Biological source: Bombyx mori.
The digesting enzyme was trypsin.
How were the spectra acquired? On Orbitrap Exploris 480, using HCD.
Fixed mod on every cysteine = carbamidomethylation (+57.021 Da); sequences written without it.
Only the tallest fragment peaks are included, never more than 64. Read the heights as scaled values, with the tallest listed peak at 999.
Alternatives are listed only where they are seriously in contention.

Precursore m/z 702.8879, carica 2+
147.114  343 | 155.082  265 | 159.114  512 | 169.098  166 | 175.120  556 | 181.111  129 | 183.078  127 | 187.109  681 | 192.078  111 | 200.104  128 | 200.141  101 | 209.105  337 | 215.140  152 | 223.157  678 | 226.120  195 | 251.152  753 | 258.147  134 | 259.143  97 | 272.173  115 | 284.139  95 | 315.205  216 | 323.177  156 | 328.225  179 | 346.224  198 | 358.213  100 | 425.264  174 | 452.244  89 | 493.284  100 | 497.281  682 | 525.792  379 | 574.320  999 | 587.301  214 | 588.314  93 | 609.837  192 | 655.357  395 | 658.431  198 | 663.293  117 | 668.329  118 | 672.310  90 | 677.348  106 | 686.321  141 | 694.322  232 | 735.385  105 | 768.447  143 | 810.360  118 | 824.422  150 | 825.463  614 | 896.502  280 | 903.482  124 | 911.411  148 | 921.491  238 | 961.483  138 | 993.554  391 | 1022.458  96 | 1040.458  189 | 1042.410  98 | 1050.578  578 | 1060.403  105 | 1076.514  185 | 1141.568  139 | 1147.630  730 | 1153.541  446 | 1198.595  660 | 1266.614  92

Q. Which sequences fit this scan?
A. SVAPGPAGLTEHLR, confident

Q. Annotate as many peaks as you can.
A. 155.082: internal PG, 159.114: a(2), 169.098: b(2)-H2O, 175.120: y(1), 187.109: b(2), 215.140: internal LT, 223.157: internal HL-CO, 226.120: internal APG, 251.152: internal HL, 258.147: b(3), 425.264: y(3), 493.284: internal PGPAGL, 497.281: y(9)++, 525.792: y(10)++, 574.320: y(11)++, 609.837: y(12)++, 655.357: y(5), 768.447: y(6), 825.463: y(7), 896.502: y(8), 993.554: y(9), 1050.578: y(10), 1147.630: y(11)

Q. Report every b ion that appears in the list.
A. b2 and b3.

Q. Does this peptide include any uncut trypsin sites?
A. No site was missed.

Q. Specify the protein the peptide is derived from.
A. Coatomer subunit alpha (100379186, A0A8R2M7A2), residues 171 to 184; the same sequence is also encoded elsewhere (other genes: 1).

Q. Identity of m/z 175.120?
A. The ion at m/z 175.120 is y(1), corresponding to the last residue (R), charge 1+.